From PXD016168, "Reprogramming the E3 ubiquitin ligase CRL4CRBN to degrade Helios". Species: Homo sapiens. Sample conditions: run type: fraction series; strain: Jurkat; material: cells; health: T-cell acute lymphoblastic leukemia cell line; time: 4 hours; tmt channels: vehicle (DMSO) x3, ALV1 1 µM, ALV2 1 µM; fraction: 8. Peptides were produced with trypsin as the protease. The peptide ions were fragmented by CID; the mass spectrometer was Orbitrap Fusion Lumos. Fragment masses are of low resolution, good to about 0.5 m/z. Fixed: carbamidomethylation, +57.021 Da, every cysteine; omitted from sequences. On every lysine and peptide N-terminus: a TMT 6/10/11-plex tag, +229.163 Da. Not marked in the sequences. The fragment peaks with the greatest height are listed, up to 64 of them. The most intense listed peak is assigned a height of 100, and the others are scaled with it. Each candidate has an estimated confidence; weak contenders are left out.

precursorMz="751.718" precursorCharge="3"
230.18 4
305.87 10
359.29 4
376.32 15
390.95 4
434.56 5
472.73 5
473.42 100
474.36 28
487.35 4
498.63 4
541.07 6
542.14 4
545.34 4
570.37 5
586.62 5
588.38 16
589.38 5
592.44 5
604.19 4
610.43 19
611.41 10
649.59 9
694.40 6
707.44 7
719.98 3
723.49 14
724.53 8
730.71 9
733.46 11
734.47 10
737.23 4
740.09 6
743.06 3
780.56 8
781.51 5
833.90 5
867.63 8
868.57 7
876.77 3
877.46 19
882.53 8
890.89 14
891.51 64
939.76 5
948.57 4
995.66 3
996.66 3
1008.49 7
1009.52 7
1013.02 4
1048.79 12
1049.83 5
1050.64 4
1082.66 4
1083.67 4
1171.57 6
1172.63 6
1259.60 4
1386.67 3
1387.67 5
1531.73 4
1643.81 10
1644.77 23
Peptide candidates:
1) EQTYPCYSGASGLHPK	0.99
PTMs: only the fixed ones
Share of listed intensity explained: 56%
Protein's organism: Homo sapiens
Precursor neutral mass: 2252.132 Da
Stretches of unproven order: E1-Q2, Y4-C6, G9-A10
Interpreted peaks:
mz,ion
376.32,y1
473.42,y2
610.43,y3
305.87,y3^2
723.49,y4
780.56,y5
390.95,y5^2
867.63,y6
434.56,y6^2
995.66,y8
498.63,y8^2
1082.66,y9
487.35,b2
588.38,b3
1008.49,b6
1171.57,b7
1386.67,b10
1643.81,b13
890.89,b14^2
592.44,y3-H2O
743.06,y12-H2O^2
570.37,b3-H2O
733.46,b4-H2O
649.59,b9-H2O^2
474.36,y2 M+1
589.38,b3 M+1
611.41,y3 M+1
724.53,y4 M+1
781.51,y5 M+1
1083.67,y9 M+1